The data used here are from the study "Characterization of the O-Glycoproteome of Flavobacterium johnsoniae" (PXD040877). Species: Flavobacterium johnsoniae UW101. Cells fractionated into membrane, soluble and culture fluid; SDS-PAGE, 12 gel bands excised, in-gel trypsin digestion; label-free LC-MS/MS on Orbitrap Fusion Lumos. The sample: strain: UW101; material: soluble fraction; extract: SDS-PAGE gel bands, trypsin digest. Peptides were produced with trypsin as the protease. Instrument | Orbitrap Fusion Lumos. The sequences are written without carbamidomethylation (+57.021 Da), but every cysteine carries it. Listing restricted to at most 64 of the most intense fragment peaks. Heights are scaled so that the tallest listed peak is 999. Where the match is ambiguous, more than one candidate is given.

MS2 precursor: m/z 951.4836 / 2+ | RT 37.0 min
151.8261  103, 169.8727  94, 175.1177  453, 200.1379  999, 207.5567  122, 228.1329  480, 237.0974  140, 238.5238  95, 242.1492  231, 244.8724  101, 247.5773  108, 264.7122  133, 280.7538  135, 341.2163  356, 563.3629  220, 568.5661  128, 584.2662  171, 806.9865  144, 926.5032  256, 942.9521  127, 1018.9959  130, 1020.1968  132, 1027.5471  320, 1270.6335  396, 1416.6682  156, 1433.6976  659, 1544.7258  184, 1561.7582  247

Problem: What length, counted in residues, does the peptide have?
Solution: It contains 15 residues.

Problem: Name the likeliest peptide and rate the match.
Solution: NLLQYNETSFEFLKR (confidence 99%)

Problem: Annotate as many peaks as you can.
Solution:
200.14  a_2
1433.70  y_11
228.13  b_2
175.12  y_1
1270.63  y_10
341.22  b_3
1027.55  y_8
926.50  y_7
1561.76  y_12
242.15  int. LQ
563.36  y_4
1544.73  y_12-NH3
1416.67  y_11-NH3

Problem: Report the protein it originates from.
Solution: Rhs element Vgr protein (Fjoh_3260, A5FEV1), residues 154 to 168.

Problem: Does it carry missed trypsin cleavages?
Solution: Missed sites: 1, after K14.

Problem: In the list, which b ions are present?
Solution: b2 and b3.